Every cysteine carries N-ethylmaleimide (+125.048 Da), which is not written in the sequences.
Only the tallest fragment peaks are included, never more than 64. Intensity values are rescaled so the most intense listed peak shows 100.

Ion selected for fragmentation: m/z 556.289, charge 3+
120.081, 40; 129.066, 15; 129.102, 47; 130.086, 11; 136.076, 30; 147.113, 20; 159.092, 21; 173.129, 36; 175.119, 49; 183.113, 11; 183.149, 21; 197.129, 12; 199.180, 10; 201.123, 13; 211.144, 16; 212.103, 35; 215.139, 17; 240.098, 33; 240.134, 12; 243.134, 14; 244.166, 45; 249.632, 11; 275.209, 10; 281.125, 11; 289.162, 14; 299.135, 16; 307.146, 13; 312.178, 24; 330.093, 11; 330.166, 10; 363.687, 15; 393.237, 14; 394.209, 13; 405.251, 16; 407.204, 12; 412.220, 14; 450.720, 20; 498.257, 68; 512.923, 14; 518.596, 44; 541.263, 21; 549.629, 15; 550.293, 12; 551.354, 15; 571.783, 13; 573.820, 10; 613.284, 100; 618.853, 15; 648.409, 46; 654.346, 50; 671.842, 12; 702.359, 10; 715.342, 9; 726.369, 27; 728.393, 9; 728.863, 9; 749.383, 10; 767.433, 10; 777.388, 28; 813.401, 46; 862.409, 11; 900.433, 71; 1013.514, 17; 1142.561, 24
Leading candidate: LPNSIEISSIDWHR
Certainty: secure, 99%
Modifications: none | Formula: C74H115N21O23 | Bond coverage: 13 of 13 | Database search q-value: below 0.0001 | Measured neutral mass: 1665.845 Da
Marked peaks:
159.09 imm(W)
173.13 SI-CO internal
175.12 y1
183.11 SI-H2O internal
183.15 a2
201.12 SI internal
211.14 b2
212.10 PN internal
215.14 IE-CO internal
243.13 IE internal
249.63 y3 2+
281.13 PNS-H2O internal
299.14 PNS internal
307.15 y4 2+
312.18 y2
330.17 SIE internal
363.69 y5 2+
394.21 b4-H2O
407.20 y6 2+
412.22 b4
450.72 y7 2+
498.26 y3
518.60 y13 3+
541.26 PNSIE internal
571.78 y9 2+
613.28 y4
654.35 b6
671.84 y11 2+
726.37 y5
728.86 y12 2+
767.43 b7
777.39 y13 2+
813.40 y6
900.43 y7
1013.51 y8
1142.56 y9

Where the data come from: Species: Drosophila melanogaster. Sample conditions: strain: S2R+; material: cells; genotype: control knockdown (lacZ dsRNA). The proteins were cleaved with trypsin. Fragmentation by HCD; spectra measured on Q Exactive Plus.